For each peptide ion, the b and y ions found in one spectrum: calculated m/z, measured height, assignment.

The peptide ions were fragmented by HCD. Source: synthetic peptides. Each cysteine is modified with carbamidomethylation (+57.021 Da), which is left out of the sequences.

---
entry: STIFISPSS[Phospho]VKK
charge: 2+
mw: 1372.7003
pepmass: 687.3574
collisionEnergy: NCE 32
x: [593.318,812.391,302.171,1072.544,925.475,449.239,189.087,725.359,147.113,275.208,541.275]
I: [1.00,0.71,0.44,0.42,0.37,0.32,0.30,0.29,0.26,0.10,0.10]
ion: ["y10^2+","y7","b3","y9","y8","b4","b2","y6","y1","y2","y4"]

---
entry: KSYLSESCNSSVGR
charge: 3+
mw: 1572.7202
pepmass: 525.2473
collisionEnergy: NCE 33
x: [418.241,505.273,619.316,175.119,779.346,331.209,232.140,492.282,708.356,795.388,579.314,866.378,216.134,379.198,955.419,398.198,390.177,433.693,578.751,1069.462,253.140,290.160,354.682]
I: [1.00,0.99,0.82,0.61,0.59,0.57,0.53,0.37,0.37,0.18,0.17,0.11,0.09,0.09,0.08,0.07,0.05,0.04,0.04,0.04,0.03,0.03,0.01]
ion: ["y4","y5","y6","y1","y7","y3","y2","b4","b6","b7","b5","y8","b2","b3","b8","b7^2+","y7^2+","y8^2+","b10^2+","b9","y5^2+","b5^2+","b6^2+"]

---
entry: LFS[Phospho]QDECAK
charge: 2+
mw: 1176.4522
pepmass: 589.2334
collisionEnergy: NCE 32
x: [622.250,917.307,378.181,261.160,507.223,147.113,750.309,218.150,428.158,532.691,1064.375]
I: [1.00,0.83,0.59,0.58,0.56,0.55,0.45,0.24,0.10,0.06,0.06]
ion: ["y5","y7","y3","b2","y4","y1","y6","y2","b3","y8^2+","y8"]

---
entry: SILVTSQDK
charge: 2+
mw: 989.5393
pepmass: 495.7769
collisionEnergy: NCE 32
x: [790.430,578.278,201.123,677.346,314.207,477.230,147.113,262.140,390.198,413.276]
I: [1.00,0.85,0.78,0.63,0.29,0.24,0.14,0.10,0.08,0.01]
ion: ["y7","y5","b2","y6","b3","y4","y1","y2","y3","b4"]